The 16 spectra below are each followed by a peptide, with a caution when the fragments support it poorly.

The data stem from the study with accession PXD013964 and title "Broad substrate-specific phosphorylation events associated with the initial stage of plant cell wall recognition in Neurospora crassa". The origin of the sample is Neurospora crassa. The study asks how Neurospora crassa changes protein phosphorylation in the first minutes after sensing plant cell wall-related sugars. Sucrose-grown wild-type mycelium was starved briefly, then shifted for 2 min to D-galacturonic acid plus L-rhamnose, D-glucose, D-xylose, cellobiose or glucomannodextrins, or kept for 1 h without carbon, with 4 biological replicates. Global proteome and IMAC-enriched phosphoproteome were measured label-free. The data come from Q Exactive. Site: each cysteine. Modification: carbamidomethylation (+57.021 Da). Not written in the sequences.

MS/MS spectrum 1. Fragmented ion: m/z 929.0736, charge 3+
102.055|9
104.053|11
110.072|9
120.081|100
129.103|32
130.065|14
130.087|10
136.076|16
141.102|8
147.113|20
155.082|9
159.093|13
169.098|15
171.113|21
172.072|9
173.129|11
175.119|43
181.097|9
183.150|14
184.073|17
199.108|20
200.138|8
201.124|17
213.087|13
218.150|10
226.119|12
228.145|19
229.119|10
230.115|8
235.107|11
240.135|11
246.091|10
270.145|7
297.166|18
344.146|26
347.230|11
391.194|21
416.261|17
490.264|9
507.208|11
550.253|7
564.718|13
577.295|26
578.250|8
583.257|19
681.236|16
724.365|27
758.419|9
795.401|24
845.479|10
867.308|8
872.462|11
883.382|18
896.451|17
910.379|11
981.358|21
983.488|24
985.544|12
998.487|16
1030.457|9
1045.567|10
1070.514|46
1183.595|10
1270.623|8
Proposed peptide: RAS(ph)GNDWNFANGGSSLSSTAFSVSER picked at isotope +1 (near certain)
Matched peaks: 102.055 [E immonium], 120.081 [F immonium], 159.093 [W immonium], 172.072 [int(GN)], 173.129 [int(SL-CO)], 175.119 [y1], 201.124 [int(SL)], 228.145 [b2], 235.107 [int(FS)], 297.166 [b3-H3PO4], 391.194 [y3], 490.264 [y4], 564.718 [b9++], 577.295 [y5], 583.257 [b6-H3PO4], 681.236 [b6], 724.365 [y6], 795.401 [y7], 867.308 [b7], 883.382 [b8-H3PO4], 896.451 [y8], 981.358 [b8], 983.488 [y9], 1030.457 [b9-H3PO4], 1070.514 [y10], 1183.595 [y11], 1270.623 [y12]

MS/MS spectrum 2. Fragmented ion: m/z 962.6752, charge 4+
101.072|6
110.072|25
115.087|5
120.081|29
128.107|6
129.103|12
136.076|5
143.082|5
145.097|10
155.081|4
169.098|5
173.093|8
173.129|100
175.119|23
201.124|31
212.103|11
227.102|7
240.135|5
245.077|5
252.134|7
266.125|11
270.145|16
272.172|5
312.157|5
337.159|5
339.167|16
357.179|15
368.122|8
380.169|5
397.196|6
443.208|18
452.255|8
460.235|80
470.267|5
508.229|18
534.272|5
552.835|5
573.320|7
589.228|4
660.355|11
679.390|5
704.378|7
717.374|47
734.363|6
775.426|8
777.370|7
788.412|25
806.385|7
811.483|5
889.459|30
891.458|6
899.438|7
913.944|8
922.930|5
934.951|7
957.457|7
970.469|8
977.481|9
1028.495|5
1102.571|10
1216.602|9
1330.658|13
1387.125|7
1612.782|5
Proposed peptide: no peptide assigned

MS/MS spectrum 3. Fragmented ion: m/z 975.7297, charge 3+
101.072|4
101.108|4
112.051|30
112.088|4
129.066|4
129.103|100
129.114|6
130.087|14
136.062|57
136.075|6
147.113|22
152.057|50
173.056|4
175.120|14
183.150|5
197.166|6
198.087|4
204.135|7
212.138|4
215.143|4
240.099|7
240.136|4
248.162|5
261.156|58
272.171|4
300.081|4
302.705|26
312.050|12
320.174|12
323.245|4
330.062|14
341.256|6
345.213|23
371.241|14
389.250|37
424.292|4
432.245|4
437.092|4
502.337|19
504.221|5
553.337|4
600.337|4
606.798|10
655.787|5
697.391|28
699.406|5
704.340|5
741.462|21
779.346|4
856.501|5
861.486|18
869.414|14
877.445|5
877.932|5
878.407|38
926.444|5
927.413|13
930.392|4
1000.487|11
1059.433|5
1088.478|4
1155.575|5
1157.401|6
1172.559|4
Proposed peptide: unknown

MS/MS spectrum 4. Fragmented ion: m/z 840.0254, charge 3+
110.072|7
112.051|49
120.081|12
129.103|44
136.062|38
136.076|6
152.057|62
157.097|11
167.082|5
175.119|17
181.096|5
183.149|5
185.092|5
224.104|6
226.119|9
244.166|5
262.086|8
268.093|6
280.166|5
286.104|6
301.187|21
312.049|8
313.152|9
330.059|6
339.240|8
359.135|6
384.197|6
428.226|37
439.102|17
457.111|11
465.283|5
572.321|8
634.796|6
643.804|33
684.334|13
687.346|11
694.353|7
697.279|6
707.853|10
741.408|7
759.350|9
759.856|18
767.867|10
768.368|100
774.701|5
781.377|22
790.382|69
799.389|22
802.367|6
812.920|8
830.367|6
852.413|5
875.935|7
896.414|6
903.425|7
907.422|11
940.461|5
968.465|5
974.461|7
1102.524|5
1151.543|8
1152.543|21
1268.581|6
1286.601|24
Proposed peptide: no reliable match

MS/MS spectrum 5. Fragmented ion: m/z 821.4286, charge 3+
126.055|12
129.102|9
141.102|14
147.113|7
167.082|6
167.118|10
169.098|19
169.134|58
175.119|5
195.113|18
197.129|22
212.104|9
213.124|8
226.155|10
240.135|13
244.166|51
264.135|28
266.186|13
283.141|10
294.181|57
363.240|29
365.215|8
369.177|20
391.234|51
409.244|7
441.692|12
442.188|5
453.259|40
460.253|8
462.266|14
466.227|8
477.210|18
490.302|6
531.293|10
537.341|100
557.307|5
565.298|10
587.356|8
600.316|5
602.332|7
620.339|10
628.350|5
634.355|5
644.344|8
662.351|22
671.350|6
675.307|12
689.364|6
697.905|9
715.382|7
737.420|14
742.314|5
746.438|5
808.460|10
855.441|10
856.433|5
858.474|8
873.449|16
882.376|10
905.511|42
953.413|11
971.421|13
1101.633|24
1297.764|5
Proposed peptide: S(ph)PSPPPVASAPPPVPVPAAEPPVPK (likely) / SPSPPPVAS(ph)APPPVPVPAAEPPVPK (long shot) / SPS(ph)PPPVASAPPPVPVPAAEPPVPK (long shot)
The fragments leave the site open.
Matched peaks, taking the likeliest candidate: 129.102 [y1-H2O], 147.113 [y1], 167.082 [b2-H3PO4], 226.155 [y2-H2O], 240.135 [int(PAA)], 244.166 [y2], 294.181 [int(PPV)], 365.215 [int(PPVA)], 369.177 [int(PAAE)], 391.234 [int(PPPV)], 453.259 [y9++], 462.266 [int(PPPVA)], 466.227 [int(PAAEP)], 490.302 [int(PPVPV)], 537.341 [y5], 565.298 [int(PVPAAE)], 587.356 [int(PPPVPV)], 644.344 [b7-H3PO4], 697.905 [y14++], 715.382 [b8-H3PO4], 737.420 [y7], 742.314 [b7], 746.438 [y15++], 808.460 [y8], 873.449 [b10-H3PO4], 882.376 [b9-H2O], 905.511 [y9], 953.413 [b10-H2O], 971.421 [b10], 1101.633 [y11], 1297.764 [y13]

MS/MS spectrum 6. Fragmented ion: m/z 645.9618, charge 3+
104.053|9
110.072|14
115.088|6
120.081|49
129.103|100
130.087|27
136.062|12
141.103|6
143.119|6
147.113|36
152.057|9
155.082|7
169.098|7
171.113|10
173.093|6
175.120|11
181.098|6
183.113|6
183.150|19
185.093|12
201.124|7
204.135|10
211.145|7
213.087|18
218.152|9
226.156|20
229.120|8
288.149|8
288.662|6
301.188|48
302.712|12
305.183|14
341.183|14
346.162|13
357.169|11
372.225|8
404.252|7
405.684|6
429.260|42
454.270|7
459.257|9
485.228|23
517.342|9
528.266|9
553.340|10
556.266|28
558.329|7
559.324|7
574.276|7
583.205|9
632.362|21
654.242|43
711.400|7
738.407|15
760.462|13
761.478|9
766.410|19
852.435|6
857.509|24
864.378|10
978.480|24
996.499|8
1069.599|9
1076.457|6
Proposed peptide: KKSS(ph)PMM(ox)PTFM(ox)VSAPGK (toss-up) / KKSSPMM(ox)PT(ph)FM(ox)VSAPGK (long shot) / KKS(ph)SPMM(ox)PTFM(ox)VSAPGK (long shot) / KKS(ph)SPM(ox)MPTFM(ox)VSAPGK (long shot)
The fragments leave the site open.
Matched peaks, taking the likeliest candidate: 104.053 [M immonium], 120.081 [F immonium], 129.103 [b2++], 130.087 [y1-NH3], 147.113 [y1], 204.135 [y2], 301.188 [y3], 372.225 [y4], 459.257 [y5], 558.329 [y6], 852.435 [y8]

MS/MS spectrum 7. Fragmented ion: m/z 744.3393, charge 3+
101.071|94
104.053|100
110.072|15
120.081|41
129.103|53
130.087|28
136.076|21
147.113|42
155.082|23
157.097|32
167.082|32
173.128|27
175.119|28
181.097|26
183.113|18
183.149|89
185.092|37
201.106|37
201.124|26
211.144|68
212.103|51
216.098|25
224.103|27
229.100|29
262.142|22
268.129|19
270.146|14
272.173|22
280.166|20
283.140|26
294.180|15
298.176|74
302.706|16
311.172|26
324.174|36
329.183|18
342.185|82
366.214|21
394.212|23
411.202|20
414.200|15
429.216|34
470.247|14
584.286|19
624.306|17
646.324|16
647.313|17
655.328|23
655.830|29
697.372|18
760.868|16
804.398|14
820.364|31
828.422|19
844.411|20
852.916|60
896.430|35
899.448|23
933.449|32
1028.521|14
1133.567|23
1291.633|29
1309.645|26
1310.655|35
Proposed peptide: MPLSPSTQGTSIISRDS(ph)MDK (toss-up) / MPLSPSTQGTSIIS(ph)RDSMDK (toss-up)
The fragments leave the site open.
Matched peaks, taking the likeliest candidate: 101.071 [Q immonium], 104.053 [M immonium], 129.103 [y1-H2O], 130.087 [y1-NH3], 147.113 [y1], 201.106 [a2], 229.100 [b2], 262.142 [y2], 280.166 [int(PLS-H2O)], 298.176 [int(PLS)], 324.174 [b3-H2O], 342.185 [b3], 411.202 [b4-H2O], 414.200 [int(PSTQ)], 429.216 [b4], 646.324 [y12-H3PO4++], 760.868 [y14-H3PO4++], 804.398 [y15-H3PO4++], 820.364 [y7-H3PO4], 852.916 [y16-H3PO4++], 896.430 [y17-H3PO4++], 933.449 [y8-H3PO4], 1133.567 [y10-H3PO4], 1291.633 [y12-H3PO4]

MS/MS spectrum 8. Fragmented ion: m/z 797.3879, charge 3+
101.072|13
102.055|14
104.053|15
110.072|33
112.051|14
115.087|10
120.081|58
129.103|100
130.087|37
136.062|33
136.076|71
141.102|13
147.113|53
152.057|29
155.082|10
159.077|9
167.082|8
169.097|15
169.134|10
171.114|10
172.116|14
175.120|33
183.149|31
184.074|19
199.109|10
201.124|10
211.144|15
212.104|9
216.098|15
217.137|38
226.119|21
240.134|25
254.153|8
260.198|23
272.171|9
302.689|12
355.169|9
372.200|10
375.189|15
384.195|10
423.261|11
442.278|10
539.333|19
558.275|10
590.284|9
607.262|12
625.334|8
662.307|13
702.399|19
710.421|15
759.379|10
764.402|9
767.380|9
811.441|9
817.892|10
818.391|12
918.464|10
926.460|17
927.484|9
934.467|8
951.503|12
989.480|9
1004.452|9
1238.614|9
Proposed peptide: QSRPQST(ph)IASAEKETAMAYIK (toss-up) / QSRPQS(ph)TIASAEKETAMAYIK (toss-up) / QSRPQSTIAS(ph)AEKETAMAYIK (long shot)
The fragments leave the site open.
Matched peaks, taking the likeliest candidate: 101.072 [a1], 102.055 [E immonium], 104.053 [M immonium], 129.103 [y1-H2O], 130.087 [y1-NH3], 136.076 [Y immonium], 147.113 [y1], 216.098 [b2], 260.198 [y2], 355.169 [b3-NH3], 372.200 [b3], 384.195 [b7-H3PO4++], 423.261 [y3], 625.334 [y5], 767.380 [b7-H3PO4], 926.460 [y8], 951.503 [b9-H3PO4], 1238.614 [b12-H3PO4]

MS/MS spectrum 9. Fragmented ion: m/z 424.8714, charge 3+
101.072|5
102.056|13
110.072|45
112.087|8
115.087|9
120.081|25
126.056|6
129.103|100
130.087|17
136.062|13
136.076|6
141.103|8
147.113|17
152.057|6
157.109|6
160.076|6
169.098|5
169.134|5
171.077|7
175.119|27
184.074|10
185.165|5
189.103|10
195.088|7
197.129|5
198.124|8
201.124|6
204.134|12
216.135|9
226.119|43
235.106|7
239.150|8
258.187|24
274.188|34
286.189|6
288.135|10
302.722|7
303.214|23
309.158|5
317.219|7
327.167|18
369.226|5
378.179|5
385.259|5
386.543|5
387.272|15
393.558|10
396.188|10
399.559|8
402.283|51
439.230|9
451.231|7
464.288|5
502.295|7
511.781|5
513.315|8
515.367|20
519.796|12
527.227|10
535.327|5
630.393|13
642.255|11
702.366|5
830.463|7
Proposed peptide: ESKS(ph)MDLVRK (toss-up) / ES(ph)KSMDLVRK (toss-up)
The fragments leave the site open.
Matched peaks, taking the likeliest candidate: 102.056 [a1], 112.087 [R-NH3 immonium], 129.103 [y1-H2O], 130.087 [y1-NH3], 147.113 [y1], 258.187 [y4++], 286.189 [y2-NH3], 303.214 [y2], 327.167 [b3-H2O], 385.259 [y3-NH3], 402.283 [y3], 515.367 [y4], 630.393 [y5], 830.463 [y7-H3PO4]

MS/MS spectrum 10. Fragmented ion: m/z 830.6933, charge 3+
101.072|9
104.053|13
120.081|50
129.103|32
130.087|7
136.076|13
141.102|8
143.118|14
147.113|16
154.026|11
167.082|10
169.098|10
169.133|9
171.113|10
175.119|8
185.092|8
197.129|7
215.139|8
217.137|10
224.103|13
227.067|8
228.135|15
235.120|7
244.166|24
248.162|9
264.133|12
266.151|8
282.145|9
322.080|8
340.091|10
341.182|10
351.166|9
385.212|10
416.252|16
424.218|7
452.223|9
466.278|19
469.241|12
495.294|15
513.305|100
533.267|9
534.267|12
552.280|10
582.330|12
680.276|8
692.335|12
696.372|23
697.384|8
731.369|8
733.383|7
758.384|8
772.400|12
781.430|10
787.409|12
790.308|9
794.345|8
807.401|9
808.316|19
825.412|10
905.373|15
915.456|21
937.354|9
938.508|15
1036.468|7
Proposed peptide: AST(ph)PDKQPPSSFMLENS(ph)PPATK (likely) / AS(ph)TPDKQPPSSFMLENS(ph)PPATK (long shot)
The fragments leave the site open.
Matched peaks, taking the likeliest candidate: 101.072 [Q immonium], 104.053 [M immonium], 120.081 [F immonium], 129.103 [y1-H2O], 130.087 [y1-NH3], 141.102 [int(PA-CO)], 147.113 [y1], 167.082 [int(PS-H2O)], 169.098 [int(PA)], 185.092 [int(PS)], 248.162 [y2], 264.133 [int(PPS-H2O)], 266.151 [int(PPA)], 282.145 [int(PPS)], 322.080 [b3-H2O], 340.091 [b3], 341.182 [int(PDK)], 416.252 [y4], 469.241 [int(PDKQ)], 495.294 [y5-H2O], 513.305 [y5], 582.330 [y6-H3PO4], 680.276 [b6], 696.372 [y7-H3PO4], 697.384 [y7-H3PO4 M+1], 790.308 [b7-H2O], 794.345 [y7], 807.401 [b8-H3PO4], 808.316 [b7], 825.412 [y8-H3PO4], 905.373 [b8], 938.508 [y9-H3PO4], 1036.468 [y9]

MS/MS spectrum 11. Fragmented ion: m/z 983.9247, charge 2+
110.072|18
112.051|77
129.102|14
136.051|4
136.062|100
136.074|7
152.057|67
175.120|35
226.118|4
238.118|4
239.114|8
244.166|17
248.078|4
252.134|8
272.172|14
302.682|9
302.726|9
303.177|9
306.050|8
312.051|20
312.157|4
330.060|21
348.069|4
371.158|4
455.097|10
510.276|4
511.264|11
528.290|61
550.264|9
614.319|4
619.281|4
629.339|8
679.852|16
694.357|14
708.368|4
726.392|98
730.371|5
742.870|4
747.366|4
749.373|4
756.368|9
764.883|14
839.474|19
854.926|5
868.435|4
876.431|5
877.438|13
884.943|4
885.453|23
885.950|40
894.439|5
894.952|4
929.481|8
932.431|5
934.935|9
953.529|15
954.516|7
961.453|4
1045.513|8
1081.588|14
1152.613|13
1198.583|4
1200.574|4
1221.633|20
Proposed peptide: IES(ph)THS(ph)AQNLPTPGAQR (very likely) / IEST(ph)HS(ph)AQNLPTPGAQR (long shot)
The fragments leave the site open.
Matched peaks, taking the likeliest candidate: 110.072 [H immonium], 175.120 [y1], 226.118 [int(PGA)], 303.177 [y2], 312.157 [b3-H3PO4], 511.264 [y5-NH3], 528.290 [y5], 550.264 [b5-H3PO4], 629.339 [y6], 679.852 [y13-H3PO4++], 726.392 [y7], 730.371 [y14-H3PO4++], 839.474 [y8], 934.935 [parent-H3PO4++], 953.529 [y9], 954.516 [y9 M+1], 1081.588 [y10], 1152.613 [y11], 1221.633 [y12-H3PO4]

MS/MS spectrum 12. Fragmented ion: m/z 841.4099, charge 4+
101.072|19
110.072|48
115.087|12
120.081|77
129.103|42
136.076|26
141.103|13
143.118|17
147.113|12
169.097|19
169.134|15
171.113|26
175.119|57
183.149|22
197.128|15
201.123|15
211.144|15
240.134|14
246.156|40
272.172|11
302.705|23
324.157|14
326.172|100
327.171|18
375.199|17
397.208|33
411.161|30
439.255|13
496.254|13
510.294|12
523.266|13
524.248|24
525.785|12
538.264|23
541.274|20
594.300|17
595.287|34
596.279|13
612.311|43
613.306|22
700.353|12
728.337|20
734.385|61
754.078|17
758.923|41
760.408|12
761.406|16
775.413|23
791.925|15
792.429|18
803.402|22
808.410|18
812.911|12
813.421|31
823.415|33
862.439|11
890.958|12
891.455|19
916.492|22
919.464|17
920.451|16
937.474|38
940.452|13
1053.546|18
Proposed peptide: not identified

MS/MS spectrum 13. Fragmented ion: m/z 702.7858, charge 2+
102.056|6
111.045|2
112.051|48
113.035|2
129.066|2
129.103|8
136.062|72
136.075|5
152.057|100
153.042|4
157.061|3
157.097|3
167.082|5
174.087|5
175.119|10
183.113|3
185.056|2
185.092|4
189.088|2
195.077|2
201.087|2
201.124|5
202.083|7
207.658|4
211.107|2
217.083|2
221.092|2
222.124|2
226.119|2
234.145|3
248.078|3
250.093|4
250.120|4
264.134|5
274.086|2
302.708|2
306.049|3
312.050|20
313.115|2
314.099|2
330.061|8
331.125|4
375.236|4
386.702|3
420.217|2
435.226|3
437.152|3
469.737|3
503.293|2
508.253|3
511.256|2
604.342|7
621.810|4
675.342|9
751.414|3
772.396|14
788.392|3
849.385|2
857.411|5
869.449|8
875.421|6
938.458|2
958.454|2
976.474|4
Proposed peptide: no confident match

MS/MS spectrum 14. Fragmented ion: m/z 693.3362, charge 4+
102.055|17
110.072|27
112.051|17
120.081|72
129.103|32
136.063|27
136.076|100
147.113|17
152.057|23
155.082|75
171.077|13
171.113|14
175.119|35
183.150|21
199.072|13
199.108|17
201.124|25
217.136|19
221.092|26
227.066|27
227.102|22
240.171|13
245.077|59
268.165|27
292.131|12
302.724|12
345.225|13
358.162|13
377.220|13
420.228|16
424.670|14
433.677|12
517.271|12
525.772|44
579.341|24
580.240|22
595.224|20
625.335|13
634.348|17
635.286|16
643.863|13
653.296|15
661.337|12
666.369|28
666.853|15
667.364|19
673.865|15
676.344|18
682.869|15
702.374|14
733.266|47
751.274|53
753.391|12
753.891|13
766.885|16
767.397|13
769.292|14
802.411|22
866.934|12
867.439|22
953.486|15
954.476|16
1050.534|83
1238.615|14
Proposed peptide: RDS(ph)GVSSPPISTPGISTPGTESPHGLR picked at isotope +1 (likely) / RDSGVSS(ph)PPISTPGISTPGTESPHGLR picked at isotope +1 (long shot) / RDSGVS(ph)SPPISTPGISTPGTESPHGLR picked at isotope +1 (long shot)
The fragments leave the site open.
Matched peaks, taking the likeliest candidate: 102.055 [E immonium], 110.072 [H immonium], 175.119 [y1], 268.165 [int(PGI)], 345.225 [y3], 424.670 [b8-H2O++], 433.677 [b8++], 525.772 [y10++], 579.341 [y5], 595.224 [b5], 666.369 [y6], 667.364 [y6 M+1], 751.274 [b7-H2O], 753.391 [y15++], 753.891 [y15++ M+1], 769.292 [b7], 953.486 [y9], 954.476 [y9 M+1], 1050.534 [y10], 1238.615 [y12]

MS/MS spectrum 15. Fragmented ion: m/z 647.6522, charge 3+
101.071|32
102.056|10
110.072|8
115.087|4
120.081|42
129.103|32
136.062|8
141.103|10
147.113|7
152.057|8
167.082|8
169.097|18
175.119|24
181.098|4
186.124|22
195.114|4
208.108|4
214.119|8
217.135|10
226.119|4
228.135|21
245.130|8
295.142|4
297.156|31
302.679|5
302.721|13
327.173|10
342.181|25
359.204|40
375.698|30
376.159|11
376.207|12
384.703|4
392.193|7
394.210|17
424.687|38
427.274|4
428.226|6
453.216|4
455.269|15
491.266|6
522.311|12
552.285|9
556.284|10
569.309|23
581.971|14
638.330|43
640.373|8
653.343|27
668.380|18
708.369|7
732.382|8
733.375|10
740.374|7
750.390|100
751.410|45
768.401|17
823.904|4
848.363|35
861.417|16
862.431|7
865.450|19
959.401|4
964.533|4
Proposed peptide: unknown

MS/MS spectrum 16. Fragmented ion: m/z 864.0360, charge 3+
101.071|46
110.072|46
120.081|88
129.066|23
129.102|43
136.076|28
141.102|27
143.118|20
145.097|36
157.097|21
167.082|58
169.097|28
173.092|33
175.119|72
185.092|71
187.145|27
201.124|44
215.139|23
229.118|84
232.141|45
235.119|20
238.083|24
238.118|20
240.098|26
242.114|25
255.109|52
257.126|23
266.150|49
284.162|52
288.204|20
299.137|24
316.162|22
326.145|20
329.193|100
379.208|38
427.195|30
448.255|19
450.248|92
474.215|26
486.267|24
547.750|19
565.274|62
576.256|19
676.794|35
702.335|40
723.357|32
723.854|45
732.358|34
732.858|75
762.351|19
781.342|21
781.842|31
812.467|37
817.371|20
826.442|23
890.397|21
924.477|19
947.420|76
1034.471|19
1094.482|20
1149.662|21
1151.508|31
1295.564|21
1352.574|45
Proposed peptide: no confident match